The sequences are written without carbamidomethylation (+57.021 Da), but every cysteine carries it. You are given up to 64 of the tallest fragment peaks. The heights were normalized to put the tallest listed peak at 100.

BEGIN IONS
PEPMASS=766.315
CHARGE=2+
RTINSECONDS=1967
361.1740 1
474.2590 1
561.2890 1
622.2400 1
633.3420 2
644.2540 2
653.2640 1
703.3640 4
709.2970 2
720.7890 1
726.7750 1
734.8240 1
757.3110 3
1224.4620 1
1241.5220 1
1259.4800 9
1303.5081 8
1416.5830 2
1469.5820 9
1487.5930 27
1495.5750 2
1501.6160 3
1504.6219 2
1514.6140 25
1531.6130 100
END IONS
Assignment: DIPTFSDAASIADR + an iron(III) ion in place of three protons (+52.911 Da) (site open)
Assignment confidence: 40%
Close rivals: -
Precursor neutral mass: 1530.615 Da
Fragment ions:
361.1740	y3
474.2590	y4
561.2890	y5
703.3640	y7
757.3110	precursor-H2O++
1224.4620	b12-H2O
1303.5081	y12
1416.5830	y13
1531.6130	precursor

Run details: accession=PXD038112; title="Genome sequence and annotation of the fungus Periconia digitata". Sample source (organism): Periconia digitata. The sample: strain: Y3 (CNCM I-4278); material: mycelium. The digest was prepared with trypsin. Instrument = timsTOF Pro.